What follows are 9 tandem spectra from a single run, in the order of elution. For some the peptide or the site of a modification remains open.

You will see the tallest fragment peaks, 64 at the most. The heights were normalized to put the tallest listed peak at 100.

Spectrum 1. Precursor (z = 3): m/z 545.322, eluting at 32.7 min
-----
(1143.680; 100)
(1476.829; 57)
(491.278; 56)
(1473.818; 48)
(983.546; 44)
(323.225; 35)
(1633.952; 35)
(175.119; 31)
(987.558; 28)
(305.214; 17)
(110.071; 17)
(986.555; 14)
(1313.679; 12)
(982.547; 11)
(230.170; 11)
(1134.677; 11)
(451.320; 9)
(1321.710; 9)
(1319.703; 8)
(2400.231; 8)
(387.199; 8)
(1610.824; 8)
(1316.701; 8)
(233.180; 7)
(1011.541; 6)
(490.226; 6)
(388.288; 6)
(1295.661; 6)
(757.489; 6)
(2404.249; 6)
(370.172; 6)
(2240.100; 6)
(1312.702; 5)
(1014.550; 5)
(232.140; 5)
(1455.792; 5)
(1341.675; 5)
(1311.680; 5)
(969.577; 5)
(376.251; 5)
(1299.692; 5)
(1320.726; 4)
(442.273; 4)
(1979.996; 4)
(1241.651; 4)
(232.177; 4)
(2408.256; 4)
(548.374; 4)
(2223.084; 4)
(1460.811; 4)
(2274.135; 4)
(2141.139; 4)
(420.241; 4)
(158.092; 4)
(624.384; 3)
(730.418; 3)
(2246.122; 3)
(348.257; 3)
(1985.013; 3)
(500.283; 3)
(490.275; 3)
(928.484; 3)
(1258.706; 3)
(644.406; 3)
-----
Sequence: [TMTpro]-ADPNK[TMTpro]IPDR - secure, 98%
Measured neutral mass: 1632.944 Da
Termini: one end was not made by the enzyme
Labelled peaks:
- 1143.680: y7
- 491.278: b2
- 1633.952: p
- 175.119: y1
- 305.214: cleaved tag
- 1134.677: b5
- 387.199: y3
- 757.489: internal PNK[TMTpro]I
- 370.172: y3-NH3
- 376.251: b1
- 420.241: y8+++
- 158.092: y1-NH3
- 624.384: b6++
- 730.418: b8++
- 348.257: a1
- 500.283: y4
- 1258.706: y8
- 644.406: internal PNK[TMTpro]

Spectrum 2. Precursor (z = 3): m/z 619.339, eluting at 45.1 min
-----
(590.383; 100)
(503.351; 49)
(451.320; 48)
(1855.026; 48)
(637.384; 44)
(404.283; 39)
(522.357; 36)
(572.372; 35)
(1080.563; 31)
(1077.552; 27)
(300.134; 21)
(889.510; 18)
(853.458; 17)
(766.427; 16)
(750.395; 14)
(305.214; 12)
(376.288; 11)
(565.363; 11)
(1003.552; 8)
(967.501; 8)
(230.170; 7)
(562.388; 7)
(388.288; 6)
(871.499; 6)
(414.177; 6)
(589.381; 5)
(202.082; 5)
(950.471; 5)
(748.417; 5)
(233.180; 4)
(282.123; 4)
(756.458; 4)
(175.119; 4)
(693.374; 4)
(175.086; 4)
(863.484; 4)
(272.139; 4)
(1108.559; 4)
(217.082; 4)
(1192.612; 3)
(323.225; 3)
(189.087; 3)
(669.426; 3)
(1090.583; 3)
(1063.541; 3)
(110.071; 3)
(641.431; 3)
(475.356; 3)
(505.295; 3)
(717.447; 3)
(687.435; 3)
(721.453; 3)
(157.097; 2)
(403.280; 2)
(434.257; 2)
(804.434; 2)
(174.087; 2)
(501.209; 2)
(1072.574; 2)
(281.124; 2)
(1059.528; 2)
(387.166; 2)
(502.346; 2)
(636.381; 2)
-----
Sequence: [TMTpro]-VVSPW[Oxidation]NSEDAK[TMTpro] - favoured, 75%
Measured neutral mass: 1854.995 Da
Labelled peaks:
- 590.383: b3
- 503.351: b2
- 451.320: y1
- 637.384: y3
- 404.283: b1
- 522.357: y2
- 572.372: b3-H2O
- 300.134: internal PW[Oxidation]
- 889.510: b5
- 853.458: y5
- 766.427: y4
- 305.214: cleaved tag
- 376.288: a1
- 1003.552: b6
- 967.501: y6
- 562.388: a3
- 871.499: b5-H2O
- 414.177: internal PW[Oxidation]N
- 202.082: internal NS
- 950.471: y6-NH3
- 748.417: y4-H2O
- 272.139: internal PW[Oxidation]-CO
- 217.082: internal SE
- 189.087: internal SE-CO
- 669.426: b4-H2O
- 1090.583: b7
- 475.356: a2
- 687.435: b4
- 174.087: internal NS-CO
- 501.209: internal SPW[Oxidation]N
- 1072.574: b7-H2O
- 387.166: internal SPW[Oxidation]

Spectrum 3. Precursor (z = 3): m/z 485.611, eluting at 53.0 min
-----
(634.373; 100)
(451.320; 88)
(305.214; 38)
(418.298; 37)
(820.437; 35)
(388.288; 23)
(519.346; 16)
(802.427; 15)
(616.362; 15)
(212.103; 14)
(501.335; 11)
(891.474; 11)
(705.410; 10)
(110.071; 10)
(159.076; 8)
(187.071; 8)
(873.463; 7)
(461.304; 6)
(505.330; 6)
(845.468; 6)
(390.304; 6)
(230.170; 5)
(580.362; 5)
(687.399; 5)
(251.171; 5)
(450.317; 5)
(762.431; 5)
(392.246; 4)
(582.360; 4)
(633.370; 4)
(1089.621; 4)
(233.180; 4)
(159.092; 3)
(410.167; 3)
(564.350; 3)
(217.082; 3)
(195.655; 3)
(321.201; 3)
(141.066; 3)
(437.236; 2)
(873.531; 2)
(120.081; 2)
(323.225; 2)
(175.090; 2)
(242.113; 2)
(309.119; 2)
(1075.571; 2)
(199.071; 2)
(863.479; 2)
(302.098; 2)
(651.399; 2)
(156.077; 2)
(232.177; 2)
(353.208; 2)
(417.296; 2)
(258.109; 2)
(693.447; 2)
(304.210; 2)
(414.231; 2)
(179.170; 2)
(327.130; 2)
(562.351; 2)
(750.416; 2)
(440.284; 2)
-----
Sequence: no peptide assigned
Measured neutral mass: 1453.811 Da

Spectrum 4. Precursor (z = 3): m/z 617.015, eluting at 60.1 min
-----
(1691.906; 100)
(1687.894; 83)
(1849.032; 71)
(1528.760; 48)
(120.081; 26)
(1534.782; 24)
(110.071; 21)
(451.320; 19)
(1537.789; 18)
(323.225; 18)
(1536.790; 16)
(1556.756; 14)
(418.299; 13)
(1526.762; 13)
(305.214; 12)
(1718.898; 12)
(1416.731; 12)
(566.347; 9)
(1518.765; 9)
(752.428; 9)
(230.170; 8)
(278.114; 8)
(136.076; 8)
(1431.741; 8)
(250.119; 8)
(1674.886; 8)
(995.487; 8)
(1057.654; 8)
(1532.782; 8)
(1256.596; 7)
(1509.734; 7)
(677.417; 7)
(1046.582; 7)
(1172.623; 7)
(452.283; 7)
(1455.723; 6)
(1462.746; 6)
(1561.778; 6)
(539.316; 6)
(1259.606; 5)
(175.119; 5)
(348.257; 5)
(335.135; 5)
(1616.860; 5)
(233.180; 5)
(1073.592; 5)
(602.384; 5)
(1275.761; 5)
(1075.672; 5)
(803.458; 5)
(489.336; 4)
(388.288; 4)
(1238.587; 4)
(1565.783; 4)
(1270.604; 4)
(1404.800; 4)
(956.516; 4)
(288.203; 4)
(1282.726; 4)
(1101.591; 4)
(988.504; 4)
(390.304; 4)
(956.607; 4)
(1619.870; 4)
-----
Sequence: none found
Measured neutral mass: 1848.023 Da

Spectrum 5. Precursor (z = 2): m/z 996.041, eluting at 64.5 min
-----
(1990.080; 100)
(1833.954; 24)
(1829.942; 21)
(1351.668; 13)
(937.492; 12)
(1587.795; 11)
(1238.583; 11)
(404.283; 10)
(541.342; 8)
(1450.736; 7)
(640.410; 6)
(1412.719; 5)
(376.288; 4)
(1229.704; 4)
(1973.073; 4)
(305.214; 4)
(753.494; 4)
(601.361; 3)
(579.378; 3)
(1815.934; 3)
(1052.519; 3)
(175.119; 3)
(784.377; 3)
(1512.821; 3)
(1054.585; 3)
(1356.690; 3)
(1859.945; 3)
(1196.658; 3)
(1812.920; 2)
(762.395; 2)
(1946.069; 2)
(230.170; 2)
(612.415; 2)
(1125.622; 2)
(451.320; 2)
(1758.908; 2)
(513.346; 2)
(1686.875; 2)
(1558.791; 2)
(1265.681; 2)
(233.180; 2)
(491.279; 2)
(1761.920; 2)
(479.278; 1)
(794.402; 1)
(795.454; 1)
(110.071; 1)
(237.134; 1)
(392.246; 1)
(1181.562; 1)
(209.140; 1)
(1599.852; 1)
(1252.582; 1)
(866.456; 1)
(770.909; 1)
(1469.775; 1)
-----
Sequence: [TMTpro]-VHVIGEDAAC[Carbamidomethyl]IAYIR - secure, 99%
Measured neutral mass: 1990.067 Da
Termini: one end was not made by the enzyme
Labelled peaks:
- 1351.668: y12
- 937.492: y8
- 1587.795: y14
- 1238.583: y11
- 404.283: b1
- 541.342: b2
- 1450.736: y13
- 640.410: b3
- 376.288: a1
- 305.214: cleaved tag
- 753.494: b4
- 1052.519: y9
- 175.119: y1
- 1054.585: b7
- 1356.690: b10
- 1196.658: b9
- 612.415: a3
- 1125.622: b8
- 513.346: a2
- 794.402: y14++
- 110.071: imm. H
- 1181.562: y10
- 866.456: y7
- 770.909: b12++
- 1469.775: b11

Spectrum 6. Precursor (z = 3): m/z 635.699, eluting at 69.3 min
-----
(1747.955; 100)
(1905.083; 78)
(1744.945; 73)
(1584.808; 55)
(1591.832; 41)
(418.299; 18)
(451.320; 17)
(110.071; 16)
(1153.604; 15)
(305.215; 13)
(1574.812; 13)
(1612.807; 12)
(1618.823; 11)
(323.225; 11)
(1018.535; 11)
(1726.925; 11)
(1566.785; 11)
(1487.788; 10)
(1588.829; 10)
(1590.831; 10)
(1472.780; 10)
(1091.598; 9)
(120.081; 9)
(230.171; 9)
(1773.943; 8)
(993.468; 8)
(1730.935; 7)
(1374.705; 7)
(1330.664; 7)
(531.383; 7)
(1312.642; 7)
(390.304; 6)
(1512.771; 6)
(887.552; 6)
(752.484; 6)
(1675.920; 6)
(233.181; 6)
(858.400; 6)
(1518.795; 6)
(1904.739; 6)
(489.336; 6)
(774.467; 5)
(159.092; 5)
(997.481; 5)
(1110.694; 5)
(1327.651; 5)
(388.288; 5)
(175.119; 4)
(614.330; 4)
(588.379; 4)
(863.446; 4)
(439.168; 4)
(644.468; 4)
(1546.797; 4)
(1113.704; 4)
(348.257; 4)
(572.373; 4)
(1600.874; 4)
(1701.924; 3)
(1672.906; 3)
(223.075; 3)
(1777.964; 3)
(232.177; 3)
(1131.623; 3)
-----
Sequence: [TMTpro]-IILQDEDVTTK[TMTpro] plus a sodium ion in place of a proton (+21.982 Da), site not determined - uncertain, 40%
Measured neutral mass: 1904.075 Da
Labelled peaks:
- 1905.083: p
- 418.299: b1
- 451.320: y1
- 1153.604: b7
- 305.215: cleaved tag
- 1018.535: y6
- 1487.788: y10
- 1374.705: y9
- 531.383: b2
- 390.304: a1
- 887.552: b5
- 752.484: y4
- 644.468: b3

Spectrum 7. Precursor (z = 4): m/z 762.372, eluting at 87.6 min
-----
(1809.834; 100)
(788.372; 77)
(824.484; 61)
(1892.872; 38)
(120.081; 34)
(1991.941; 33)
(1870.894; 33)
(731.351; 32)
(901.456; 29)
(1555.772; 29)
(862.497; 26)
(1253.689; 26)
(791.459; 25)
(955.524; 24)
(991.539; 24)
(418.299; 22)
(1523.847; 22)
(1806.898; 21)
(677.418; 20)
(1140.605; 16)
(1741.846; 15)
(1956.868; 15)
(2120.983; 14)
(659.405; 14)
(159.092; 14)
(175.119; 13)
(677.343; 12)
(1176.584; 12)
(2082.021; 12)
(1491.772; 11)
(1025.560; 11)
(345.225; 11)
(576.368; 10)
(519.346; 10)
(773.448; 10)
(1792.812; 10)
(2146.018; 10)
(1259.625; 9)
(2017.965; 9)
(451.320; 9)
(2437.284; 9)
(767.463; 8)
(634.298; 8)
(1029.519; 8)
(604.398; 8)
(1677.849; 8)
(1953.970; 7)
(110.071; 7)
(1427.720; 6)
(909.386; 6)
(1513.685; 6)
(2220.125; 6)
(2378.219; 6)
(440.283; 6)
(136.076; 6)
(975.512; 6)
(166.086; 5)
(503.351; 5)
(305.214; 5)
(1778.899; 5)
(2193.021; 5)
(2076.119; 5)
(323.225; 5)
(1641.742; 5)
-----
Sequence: [TMTpro]-ITGTNAEVM[Oxidation]PAQWEFQIGPC[Carbamidomethyl]EGIR, carrying a sodium ion in place of a proton (+21.982 Da) at an undetermined site - probable, 90%
Measured neutral mass: 3045.459 Da
Labelled peaks:
- 1809.834: y15
- 788.372: y7
- 1892.872: y16-CH4SO
- 120.081: imm. F
- 1991.941: y17-CH4SO
- 1870.894: b14
- 731.351: y6
- 901.456: y8
- 862.497: b6
- 791.459: b5
- 991.539: b7
- 418.299: b1
- 1806.898: b14-CH4SO
- 677.418: b4
- 1956.868: y16
- 2120.983: y18-CH4SO
- 659.405: b4-H2O
- 159.092: imm. W
- 175.119: y1
- 1176.584: y10
- 2082.021: b16-CH4SO
- 345.225: y3
- 576.368: b3
- 519.346: b2
- 773.448: b5-H2O
- 1792.812: y15-NH3
- 2146.018: b16
- 2017.965: b15
- 634.298: y5
- 1029.519: y9
- 1953.970: b15-CH4SO
- 1513.685: y12
- 305.214: cleaved tag
- 1641.742: y13

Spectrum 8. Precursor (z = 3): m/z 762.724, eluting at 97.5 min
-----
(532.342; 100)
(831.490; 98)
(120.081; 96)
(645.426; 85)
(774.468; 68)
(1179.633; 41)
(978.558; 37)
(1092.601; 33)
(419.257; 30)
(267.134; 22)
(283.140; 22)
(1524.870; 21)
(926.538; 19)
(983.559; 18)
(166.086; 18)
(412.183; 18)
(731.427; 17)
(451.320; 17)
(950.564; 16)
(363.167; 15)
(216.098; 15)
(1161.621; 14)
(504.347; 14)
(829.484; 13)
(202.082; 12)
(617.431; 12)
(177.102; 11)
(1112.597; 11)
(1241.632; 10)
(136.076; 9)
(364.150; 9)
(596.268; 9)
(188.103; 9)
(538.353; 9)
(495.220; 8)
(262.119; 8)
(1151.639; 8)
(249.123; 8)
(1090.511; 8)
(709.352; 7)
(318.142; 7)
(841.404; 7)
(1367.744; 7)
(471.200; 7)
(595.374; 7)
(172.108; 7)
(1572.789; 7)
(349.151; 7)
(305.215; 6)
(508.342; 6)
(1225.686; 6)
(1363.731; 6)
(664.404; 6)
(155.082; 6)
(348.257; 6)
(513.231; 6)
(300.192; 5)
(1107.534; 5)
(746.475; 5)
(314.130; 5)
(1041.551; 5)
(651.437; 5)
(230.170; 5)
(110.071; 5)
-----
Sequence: [TMTpro]-NLIEGFNSPGQETTLNTF - secure, 99%
Measured neutral mass: 2285.150 Da
Termini: one end was not made by the enzyme
Labelled peaks:
- 532.342: b2
- 831.490: b5
- 120.081: imm. F
- 645.426: b3
- 774.468: b4
- 1179.633: b8
- 978.558: b6
- 1092.601: b7
- 419.257: b1
- 267.134: y2
- 283.140: internal PGQ
- 166.086: y1
- 412.183: internal PGQE
- 950.564: a6
- 363.167: y3-H2O
- 216.098: internal NT
- 1161.621: b8-H2O
- 504.347: a2
- 202.082: internal NS
- 617.431: a3
- 364.150: y3-NH3
- 188.103: internal NT-CO
- 262.119: internal FN
- 1151.639: a8
- 249.123: y2-H2O
- 1090.511: y10-NH3
- 1572.789: b12-H2O
- 349.151: internal FNS
- 305.215: cleaved tag
- 155.082: internal PG
- 513.231: internal PGQET
- 1107.534: y10
- 746.475: a4

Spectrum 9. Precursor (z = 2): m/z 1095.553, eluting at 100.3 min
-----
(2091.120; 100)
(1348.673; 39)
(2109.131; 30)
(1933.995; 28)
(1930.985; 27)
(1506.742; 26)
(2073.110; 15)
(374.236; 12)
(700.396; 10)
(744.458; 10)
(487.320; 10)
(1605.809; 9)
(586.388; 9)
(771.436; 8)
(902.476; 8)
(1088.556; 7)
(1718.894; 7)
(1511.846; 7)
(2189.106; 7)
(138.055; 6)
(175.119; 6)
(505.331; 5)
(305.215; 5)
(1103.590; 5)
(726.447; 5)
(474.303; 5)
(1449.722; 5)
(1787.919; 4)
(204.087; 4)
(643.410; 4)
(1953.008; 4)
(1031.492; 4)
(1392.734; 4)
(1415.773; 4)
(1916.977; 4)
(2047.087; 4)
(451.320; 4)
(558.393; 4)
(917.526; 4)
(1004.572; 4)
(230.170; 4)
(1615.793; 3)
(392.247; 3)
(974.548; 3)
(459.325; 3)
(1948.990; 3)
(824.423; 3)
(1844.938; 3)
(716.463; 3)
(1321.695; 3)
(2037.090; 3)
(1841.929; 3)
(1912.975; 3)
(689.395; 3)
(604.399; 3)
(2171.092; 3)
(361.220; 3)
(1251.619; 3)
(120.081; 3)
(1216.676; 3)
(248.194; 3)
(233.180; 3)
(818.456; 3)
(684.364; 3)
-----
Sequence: [TMTpro]-S[Phospho]LVGTPYWMAPEVISR - secure, 98%
Measured neutral mass: 2189.091 Da
Labelled peaks:
- 1348.673: y11
- 1506.742: y13
- 700.396: y6
- 744.458: b5-H3PO4
- 487.320: b2-H3PO4
- 1605.809: y14
- 586.388: b3-H3PO4
- 771.436: y7
- 902.476: y8
- 1088.556: y9
- 1718.894: y15
- 175.119: y1
- 305.215: cleaved tag
- 474.303: y4
- 1449.722: y12
- 643.410: b4-H3PO4
- 1392.734: b10-H3PO4
- 1004.572: b7-H3PO4
- 824.423: b5-H2O
- 1321.695: b9-H3PO4
- 1251.619: y10
- 684.364: b3

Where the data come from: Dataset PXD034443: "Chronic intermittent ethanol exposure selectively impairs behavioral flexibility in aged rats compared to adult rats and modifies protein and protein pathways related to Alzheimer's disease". organism=Rattus norvegicus. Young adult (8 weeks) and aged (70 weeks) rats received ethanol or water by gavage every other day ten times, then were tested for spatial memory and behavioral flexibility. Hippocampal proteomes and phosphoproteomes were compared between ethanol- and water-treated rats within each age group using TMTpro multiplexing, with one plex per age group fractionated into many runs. The sample: material: hippocampus; time: aged (70 weeks old at start); tmt mix: ethanol gavage and water gavage rats; fraction: 1. Proteolysis: trypsin. The instrument used was Q Exactive HF.